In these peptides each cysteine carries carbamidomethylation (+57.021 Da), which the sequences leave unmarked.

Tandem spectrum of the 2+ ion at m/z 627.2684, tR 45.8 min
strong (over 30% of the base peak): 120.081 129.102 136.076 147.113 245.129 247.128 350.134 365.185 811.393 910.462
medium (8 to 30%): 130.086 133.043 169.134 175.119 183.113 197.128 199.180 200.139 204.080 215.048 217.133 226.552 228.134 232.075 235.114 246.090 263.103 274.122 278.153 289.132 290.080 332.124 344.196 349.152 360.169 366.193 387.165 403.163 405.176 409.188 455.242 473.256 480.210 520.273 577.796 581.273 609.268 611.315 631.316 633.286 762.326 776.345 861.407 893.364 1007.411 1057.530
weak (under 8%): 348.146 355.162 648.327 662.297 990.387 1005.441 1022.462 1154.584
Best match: ACKLCEMNLD (0.99)
PTMs: only the fixed ones; Calculated mass: 1252.5250 Da; Matched intensity: 18%; Bond coverage: 7 of 9; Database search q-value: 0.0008; Source protein: Small ribosomal subunit protein bS18 (rpsR, H9UA38); Protein positions: 13-22; Taxon: Fervidobacterium pennivorans; Measured neutral mass: 1252.522 Da; Specificity: one end was not made by the enzyme
Peak identities:
247.128 → y2+
1022.462 → y8+
232.075 → b2+
360.169 → b3+
473.256 → b4+
633.286 → b5+
762.326 → b6+
893.364 → b7+
1007.411 → b8+
1005.441 → y8-NH3+
455.242 → b4-H2O+
990.387 → b8-NH3+
204.080 → a2+
133.043 → C(cam) immonium

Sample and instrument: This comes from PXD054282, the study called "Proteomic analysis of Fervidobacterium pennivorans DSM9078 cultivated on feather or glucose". Sample: Fervidobacterium pennivorans DSM 9078. Sample conditions: strain: DSM 9078; genome: CP003260. The enzyme used for digestion was trypsin. These spectra were measured on Orbitrap Exploris 480.